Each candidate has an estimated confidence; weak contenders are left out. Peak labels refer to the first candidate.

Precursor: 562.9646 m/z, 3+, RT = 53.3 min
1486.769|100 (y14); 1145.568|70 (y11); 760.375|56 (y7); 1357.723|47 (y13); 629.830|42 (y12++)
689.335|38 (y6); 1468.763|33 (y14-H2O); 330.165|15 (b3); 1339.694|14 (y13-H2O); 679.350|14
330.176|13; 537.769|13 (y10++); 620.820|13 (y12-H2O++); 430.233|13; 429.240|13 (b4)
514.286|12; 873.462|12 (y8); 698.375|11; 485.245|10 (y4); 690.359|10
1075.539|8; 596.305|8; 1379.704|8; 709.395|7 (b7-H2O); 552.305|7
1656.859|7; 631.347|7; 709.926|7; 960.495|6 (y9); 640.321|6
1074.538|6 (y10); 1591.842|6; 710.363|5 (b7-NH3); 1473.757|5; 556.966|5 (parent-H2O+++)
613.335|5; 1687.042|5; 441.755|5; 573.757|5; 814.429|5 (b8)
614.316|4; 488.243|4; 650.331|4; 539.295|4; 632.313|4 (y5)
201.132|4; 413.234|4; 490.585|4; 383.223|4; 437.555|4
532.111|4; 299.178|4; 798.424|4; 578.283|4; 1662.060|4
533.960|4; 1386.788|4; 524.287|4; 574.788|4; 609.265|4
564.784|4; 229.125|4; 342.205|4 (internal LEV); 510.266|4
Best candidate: SLEVIANSLAGFNHSK
Reliability: high, 99%
Lower-ranked matches: none
Modifications: none | Formula: C74H119N21O24 | Monoisotopic mass: 1685.8737 Da | Precursor mass error: -1.0 ppm | Share of listed intensity explained: 68% | Bond coverage: 11 of 15 | Residues whose order the peaks leave open: S1-L2, N13-K16

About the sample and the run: The proteins underwent trypsin digestion. The instrument was timsTOF Pro.